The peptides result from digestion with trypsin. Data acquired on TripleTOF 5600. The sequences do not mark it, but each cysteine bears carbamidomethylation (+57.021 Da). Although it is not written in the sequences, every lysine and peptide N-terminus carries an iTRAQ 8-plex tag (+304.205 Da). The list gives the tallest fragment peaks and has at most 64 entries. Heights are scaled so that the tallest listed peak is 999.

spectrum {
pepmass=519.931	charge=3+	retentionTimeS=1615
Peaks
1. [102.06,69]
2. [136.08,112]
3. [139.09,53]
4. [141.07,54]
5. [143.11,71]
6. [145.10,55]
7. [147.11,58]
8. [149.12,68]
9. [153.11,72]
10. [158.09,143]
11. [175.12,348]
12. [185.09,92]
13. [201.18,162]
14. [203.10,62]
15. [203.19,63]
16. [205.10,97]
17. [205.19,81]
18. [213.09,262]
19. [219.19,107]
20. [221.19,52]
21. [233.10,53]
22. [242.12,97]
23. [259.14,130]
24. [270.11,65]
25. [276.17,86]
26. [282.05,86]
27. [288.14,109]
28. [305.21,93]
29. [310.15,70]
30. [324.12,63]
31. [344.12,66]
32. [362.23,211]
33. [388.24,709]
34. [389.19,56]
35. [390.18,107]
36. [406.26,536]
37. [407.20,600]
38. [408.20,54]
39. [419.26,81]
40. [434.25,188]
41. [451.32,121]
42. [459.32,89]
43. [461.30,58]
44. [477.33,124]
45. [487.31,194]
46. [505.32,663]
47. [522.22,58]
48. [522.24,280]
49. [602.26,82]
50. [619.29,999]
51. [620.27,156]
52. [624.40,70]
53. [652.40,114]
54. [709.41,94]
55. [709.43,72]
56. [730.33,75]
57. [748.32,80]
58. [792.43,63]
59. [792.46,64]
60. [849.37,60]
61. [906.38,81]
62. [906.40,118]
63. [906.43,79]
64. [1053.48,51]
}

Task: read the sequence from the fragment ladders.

Precursor m/z 519.931 at 3+ works out to 1556.771 Da neutral mass.

y ions: C-terminus first, starting mass water plus a proton (19.018):
y1 175.12: +156.10 = R
y2 276.17: +101.05 = T
y3 407.20: +131.03 = M
y4 522.24: +115.04 = D
y5 619.29: +97.05 = P
y6 748.32: +129.03 = E
y7 849.37: +101.05 = T
y8 906.40: +57.03 = G
y9 1053.48: +147.08 = F
Step from the final y ion to the whole peptide (MH+): 504.30 = possibly A + E, after taking off the terminal +304.21 (order not shown)

In the b series, reading runs from the N-terminus and begins at a proton (1.007):
b1 406.26: +405.25 = T with the terminal +304.21
b2 505.32: +99.06 = V
b3 652.40: +147.08 = F
b4 709.41: +57.01 = G

The match is TVFGTEPDMTR (calculated mass 1556.781 Da).

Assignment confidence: 99%
Assignments: y1 (175.12); y2 (276.17); y3 (407.20); y4 (522.24); y5 (619.29); y5(2+) (310.15); y6 (748.32); y7 (849.37); y8 (906.40); y9 (1053.48); b1 (406.26); b2 (505.32); b3 (652.40); b4 (709.41); y1-NH3 (158.09); y2-NH3 (259.14); y3-NH3 (390.18); y5-NH3 (602.26); y6-H2O (730.33); b2-H2O (487.31); b5-H2O (792.46); a2 (477.33); a3 (624.40); int. PD-CO (185.09); int. FG (205.10); int. PD (213.09); int. MT (233.10); int. PDM (344.12); immonium E (102.06)